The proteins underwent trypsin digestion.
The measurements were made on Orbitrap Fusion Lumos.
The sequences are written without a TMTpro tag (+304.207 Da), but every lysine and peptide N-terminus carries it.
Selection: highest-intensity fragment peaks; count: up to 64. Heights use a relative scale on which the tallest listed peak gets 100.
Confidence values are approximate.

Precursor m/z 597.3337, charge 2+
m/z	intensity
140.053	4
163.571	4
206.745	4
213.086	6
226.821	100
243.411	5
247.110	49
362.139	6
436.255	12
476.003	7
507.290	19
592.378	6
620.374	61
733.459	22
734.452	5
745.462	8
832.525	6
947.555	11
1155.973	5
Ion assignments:
mz,ion
247.110,y2 +PM
362.139,y3 +D
436.255,b1 +M
507.290,b2 +A
620.374,b3 +L
733.459,b4 +I
832.525,b5 +V
947.555,b6 +D
592.378,a3
213.086,internal DP
Interpretation: MALIVDPM
Certainty: 99%
Alternative assignments: n/a
Modified residues: only the fixed ones; Formula: C47[13C]7H93N9[15N]2O14S2; Mass error: +0.7 ppm; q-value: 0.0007; Order taken from the database: P7-M8